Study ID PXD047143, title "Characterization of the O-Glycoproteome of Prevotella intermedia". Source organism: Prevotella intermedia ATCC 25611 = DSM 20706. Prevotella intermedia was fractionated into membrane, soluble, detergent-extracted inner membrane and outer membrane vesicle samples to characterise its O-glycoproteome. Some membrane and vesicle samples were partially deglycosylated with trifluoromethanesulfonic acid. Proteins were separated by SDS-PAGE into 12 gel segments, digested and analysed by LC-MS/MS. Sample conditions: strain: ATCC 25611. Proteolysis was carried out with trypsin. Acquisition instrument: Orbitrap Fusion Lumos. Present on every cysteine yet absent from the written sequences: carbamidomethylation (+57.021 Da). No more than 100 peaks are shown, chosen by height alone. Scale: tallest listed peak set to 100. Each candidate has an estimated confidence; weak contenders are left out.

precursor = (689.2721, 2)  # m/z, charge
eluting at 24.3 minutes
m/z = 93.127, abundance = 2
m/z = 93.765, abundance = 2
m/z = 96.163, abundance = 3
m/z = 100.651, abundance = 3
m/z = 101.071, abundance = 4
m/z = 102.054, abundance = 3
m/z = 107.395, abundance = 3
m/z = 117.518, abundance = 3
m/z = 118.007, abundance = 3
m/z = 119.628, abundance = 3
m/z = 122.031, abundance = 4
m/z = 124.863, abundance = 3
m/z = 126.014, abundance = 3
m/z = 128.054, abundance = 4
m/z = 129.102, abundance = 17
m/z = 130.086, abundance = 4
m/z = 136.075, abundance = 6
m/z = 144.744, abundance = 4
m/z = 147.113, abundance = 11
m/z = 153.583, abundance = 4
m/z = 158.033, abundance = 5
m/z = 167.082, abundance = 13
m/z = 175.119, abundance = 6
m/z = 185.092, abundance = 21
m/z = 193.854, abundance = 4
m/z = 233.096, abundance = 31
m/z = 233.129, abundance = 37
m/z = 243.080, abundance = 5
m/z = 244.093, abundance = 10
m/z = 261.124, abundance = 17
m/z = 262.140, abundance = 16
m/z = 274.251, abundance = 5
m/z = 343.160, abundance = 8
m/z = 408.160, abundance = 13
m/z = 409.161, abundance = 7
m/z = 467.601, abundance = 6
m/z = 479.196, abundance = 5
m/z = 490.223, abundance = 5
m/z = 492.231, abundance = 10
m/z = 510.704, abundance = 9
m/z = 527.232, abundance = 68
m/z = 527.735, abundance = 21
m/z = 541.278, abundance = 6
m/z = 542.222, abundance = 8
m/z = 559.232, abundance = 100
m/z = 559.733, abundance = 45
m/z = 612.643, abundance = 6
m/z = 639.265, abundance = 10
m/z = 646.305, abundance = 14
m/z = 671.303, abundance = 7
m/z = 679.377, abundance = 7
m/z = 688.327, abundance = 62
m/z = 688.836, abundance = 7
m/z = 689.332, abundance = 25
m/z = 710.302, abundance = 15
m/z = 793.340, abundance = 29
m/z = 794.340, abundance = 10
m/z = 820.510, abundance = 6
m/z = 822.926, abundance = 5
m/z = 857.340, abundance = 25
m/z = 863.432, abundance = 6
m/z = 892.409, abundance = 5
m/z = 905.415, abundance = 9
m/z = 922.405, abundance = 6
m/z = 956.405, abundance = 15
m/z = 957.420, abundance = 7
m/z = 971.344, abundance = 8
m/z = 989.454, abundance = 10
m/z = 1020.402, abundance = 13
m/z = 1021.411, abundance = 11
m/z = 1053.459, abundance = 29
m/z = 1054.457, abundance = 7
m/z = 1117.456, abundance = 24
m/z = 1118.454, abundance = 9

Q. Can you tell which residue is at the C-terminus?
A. It is lysine (K).

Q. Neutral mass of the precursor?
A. 1376.530 Da, which is the difference m/z − 1.00728 multiplied by 2.

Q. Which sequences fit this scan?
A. EMPYM[Oxidation]AM[Oxidation]TEDK - 0.99

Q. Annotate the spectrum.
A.
147.113	y1
262.140	y2
492.231	y4
639.265	y5
710.302	y6
857.340	y7
1020.402	y8
510.704	y8^2
1117.456	y9
559.232	y9^2
129.102	y1-18
130.086	y1-17
646.305	y6-64
793.340	y7-64
956.405	y8-64
1053.459	y9-64
527.232	y9-64^2
243.080	b2-18
102.054	a1
233.096	a2
408.160	int PYM[Oxidation]
479.196	int PYM[Oxidation]A
136.075	Y immonium
409.161	int PYM[Oxidation] iso1
527.735	y9-64^2 iso1
559.733	y9^2 iso1
794.340	y7-64 iso1
1021.411	y8 iso1
1054.457	y9-64 iso1
1118.454	y9 iso1

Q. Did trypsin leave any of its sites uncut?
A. Missed cleavages: none.